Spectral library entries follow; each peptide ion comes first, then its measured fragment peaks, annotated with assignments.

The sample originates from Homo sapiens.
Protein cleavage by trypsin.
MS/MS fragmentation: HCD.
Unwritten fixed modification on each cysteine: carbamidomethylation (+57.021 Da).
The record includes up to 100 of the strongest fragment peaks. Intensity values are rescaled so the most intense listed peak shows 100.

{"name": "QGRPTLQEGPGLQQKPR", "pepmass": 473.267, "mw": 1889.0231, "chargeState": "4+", "peak_mz": [523.270, 272.175, 656.392, 636.357, 528.332, 653.382, 462.281, 490.792, 400.272, 505.259, 325.165, 610.831, 608.360, 826.500, 540.296, 555.315, 129.104, 764.414, 639.368, 552.291, 155.083, 769.477, 546.308, 175.121, 625.388, 127.088, 212.106, 495.273, 980.572, 241.084, 475.254, 323.141, 297.196, 452.182, 159.115, 923.552, 781.443, 413.757, 382.218, 255.149, 638.372, 258.112, 479.244, 171.115, 610.346, 893.463, 511.308, 512.305, 469.019, 619.344, 658.860, 809.474, 522.285, 408.229, 319.694, 538.292, 129.068, 510.322, 242.153, 592.329, 261.646, 240.137, 136.078, 618.347, 436.226, 308.524, 240.101, 950.489, 268.169, 248.140, 320.191, 635.371, 110.073, 468.765, 482.276, 602.316, 213.090, 239.154, 295.143, 257.128, 329.198, 446.740, 143.120, 608.832, 652.385, 315.135, 309.674, 594.833, 601.826, 434.171, 453.769, 789.397, 762.408, 424.188, 537.278, 834.392, 736.424, 230.117, 266.117, 120.083], "y": [100.0, 91.1, 86.5, 77.9, 67.8, 56.9, 52.4, 50.3, 40.6, 35.0, 34.8, 33.6, 31.7, 29.7, 26.8, 26.2, 25.6, 25.4, 25.3, 23.6, 23.2, 21.2, 20.6, 19.6, 18.0, 16.7, 15.5, 15.4, 14.9, 13.6, 13.0, 12.7, 12.6, 12.4, 12.3, 12.2, 11.9, 11.8, 11.0, 10.8, 10.7, 10.7, 10.6, 10.5, 10.5, 9.6, 9.6, 9.2, 9.2, 9.2, 9.1, 8.9, 8.7, 8.4, 8.4, 8.3, 8.3, 8.3, 8.2, 8.2, 8.2, 7.9, 7.7, 7.7, 7.5, 7.4, 7.4, 7.3, 7.3, 7.1, 7.0, 7.0, 6.8, 6.6, 6.4, 6.1, 5.7, 5.5, 3.8, 3.8, 3.6, 3.6, 3.6, 3.6, 3.6, 3.5, 3.5, 3.4, 3.4, 3.4, 3.3, 3.3, 3.3, 3.2, 3.2, 3.1, 3.1, 3.1, 3.1, 3.1], "ion": ["b(5)-17", "y(2)", "y(5)", "b(6)-17", "y(4)", "b(6)", "y(8)^2", "y(9)^2", "y(3)", "", "b(3)-17", "y(11)-17^2", "", "y(7)", "b(5)", "y(10)^2", "", "b(7)-17", "y(5)-17", "b(11)-18^2", "internal GP", "y(6)", "y(10)-18^2", "y(1)", "a(6)", "internal GP-28", "internal GPG", "", "y(9)", "", "b(9)-18^2", "", "", "", "", "y(8)", "b(7)", "y(7)^2", "b(7)-18^2", "y(2)-17", "", "internal QE", "", "internal GL", "", "b(8)-17", "y(4)-17", "", "p-18^4+i", "y(11)^2", "", "y(7)-17", "b(5)-18", "", "", "", "", "y(4)-18", "internal LQ", "", "b(5)-18^2", "", "", "", "", "y(8)^3", "internal QE-18", "b(9)-17", "internal PGL", "", "y(5)-17^2", "b(6)-18", "", "p-18^4", "y(9)-17^2", "", "", "", "", "internal QQ", "", "b(8)-18^2", "internal GL-28", "b(12)-18^2", "internal PGLQQK", "internal QEG", "", "", "", "", "y(8)-17^2", "", "", "", "", "", "", "internal QE-28", "", ""]}
Conf.: secure

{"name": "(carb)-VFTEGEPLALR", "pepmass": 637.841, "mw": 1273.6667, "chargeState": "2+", "peak_mz": [755.441, 569.377, 985.531, 884.484, 120.081, 1132.599, 143.082, 290.150, 175.119, 373.187, 231.113, 698.421, 995.517, 219.149, 552.352, 288.119, 866.474, 203.103, 247.143, 282.181, 330.182, 288.203, 360.157, 557.799, 502.231, 356.161, 231.098, 249.124, 359.241, 342.213, 391.198, 1114.601, 176.107, 298.103, 468.246, 147.113, 472.325, 435.188, 967.531, 211.144, 737.436, 285.192, 271.177, 395.266, 332.161, 129.102, 941.519, 185.129, 348.193, 393.185, 183.149, 933.451, 397.208, 558.581, 988.491, 573.320, 940.509, 364.900, 1013.249, 594.344, 509.346, 599.206, 628.119, 897.941, 201.123, 284.125, 272.124, 896.149, 456.069, 1170.541, 573.900, 793.308, 206.430, 351.079, 316.114, 144.395, 199.761, 139.289, 294.622, 158.341, 143.396, 189.102, 130.409, 330.231, 130.942, 229.154, 129.693, 150.295, 329.852, 309.637, 197.362, 120.235, 136.076], "y": [100.0, 100.0, 59.7, 57.1, 52.5, 27.2, 26.7, 19.4, 18.8, 17.5, 14.4, 13.2, 12.8, 11.2, 9.4, 9.3, 8.8, 7.8, 7.3, 7.1, 7.1, 6.7, 6.1, 6.1, 6.0, 5.8, 5.8, 5.3, 5.2, 5.1, 5.0, 4.6, 4.4, 4.2, 4.0, 3.9, 3.7, 3.6, 3.6, 3.6, 3.6, 3.5, 3.5, 3.3, 3.3, 3.1, 2.9, 2.9, 2.9, 2.9, 2.8, 2.8, 2.7, 2.6, 2.1, 2.1, 2.1, 2.0, 2.0, 2.0, 2.0, 2.0, 1.9, 1.9, 1.9, 1.9, 1.8, 1.8, 1.8, 1.8, 1.8, 1.8, 1.8, 1.7, 1.7, 1.7, 1.7, 1.7, 1.7, 1.6, 1.6, 1.6, 1.6, 1.6, 1.6, 1.6, 1.5, 1.5, 1.5, 1.5, 1.5, 1.5, 1.5], "ion": ["y(7)", "y(5)", "y(9)", "y(8)", "F immonium", "y(10)", "b(1)", "b(2)", "y(1)", "b(3)-18", "internal FT-18", "y(6)", "", "", "y(5)-17", "internal TEG", "y(8)-18", "internal TE-28", "", "internal PLA", "", "y(2)", "", "y(10)-18^2", "b(4)-18", "", "internal TE", "internal FT", "y(3)", "y(3)-17", "b(3)", "", "", "internal EGE-18", "", "", "y(4)", "internal FTEG", "", "internal PL", "y(7)-18", "y(5)^2", "y(2)-17", "internal PLAL", "", "", "", "internal LA", "", "", "internal PL-28", "", "internal GEPL", "", "", "", "", "", "", "", "", "", "", "", "", "internal GEP", "", "", "", "", "", "", "", "", "internal EGE", "", "", "", "", "", "", "", "", "", "", "", "", "", "", "", "", "", ""]}
Conf.: secure

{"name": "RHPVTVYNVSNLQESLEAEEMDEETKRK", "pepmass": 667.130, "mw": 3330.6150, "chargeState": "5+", "peak_mz": [359.028, 429.087, 484.258, 355.070, 912.419, 848.397, 847.896, 748.335, 533.791, 747.832, 690.404, 129.102, 427.235, 625.325, 976.446, 683.322, 239.094, 299.060, 313.023, 136.075, 634.328, 903.408, 804.876, 590.900, 854.448, 1090.514, 568.307, 967.943, 804.384, 225.041, 690.870, 460.917, 275.008, 231.649, 294.166, 853.466, 278.115, 1055.511, 1983.091, 683.813, 967.498, 645.970, 336.698, 284.008, 691.391, 657.825, 287.668, 773.361, 490.289, 1576.833, 3382.255, 356.198, 292.139, 583.287, 120.081, 577.809, 345.705, 296.170, 341.018, 480.213, 377.176, 258.108, 250.567, 470.763, 330.167, 261.707, 167.056, 169.096, 200.139, 149.045, 139.877, 154.523, 177.772, 147.114, 129.095, 161.204, 159.092, 169.414], "y": [100.0, 76.5, 50.6, 48.6, 40.5, 29.6, 25.2, 23.8, 20.6, 20.0, 19.6, 19.2, 18.6, 16.0, 16.0, 15.0, 14.0, 12.9, 12.4, 12.3, 11.0, 10.4, 9.5, 9.5, 9.4, 9.2, 6.2, 6.0, 6.0, 5.7, 5.2, 5.0, 5.0, 5.0, 4.7, 4.7, 4.6, 4.6, 4.5, 4.5, 4.4, 4.1, 4.1, 4.1, 4.0, 4.0, 3.7, 3.6, 3.6, 3.6, 3.6, 3.5, 3.4, 3.4, 3.3, 3.3, 3.3, 3.1, 3.1, 2.9, 2.9, 2.8, 2.8, 2.7, 2.4, 2.4, 2.3, 2.3, 2.2, 1.9, 1.9, 1.7, 1.7, 1.7, 1.7, 1.6, 1.5, 1.5], "ion": ["", "", "b(8)^2", "", "y(15)^2", "y(14)^2+i", "y(14)^2", "y(12)^2+i", "b(9)^2", "y(12)^2", "b(6)", "y(1)-18", "b(7)^2", "b(11)-18^2", "y(16)^2", "y(11)^2", "", "", "", "Y immonium", "b(11)^2", "y(15)-18^2", "", "", "", "", "b(10)-18^2", "y(16)-17^2", "y(13)^2", "", "b(12)^2", "b(12)^3", "", "", "b(2)", "b(7)", "internal YN", "", "", "", "b(8)", "", "b(6)-18^2", "", "", "", "", "", "b(4)", "", "", "b(9)^3", "", "", "", "", "b(6)^2", "b(5)^2", "", "", "", "internal QE", "", "", "internal ESL", "", "", "", "", "", "", "", "", "y(1)", "", "", "", ""]}
Conf.: secure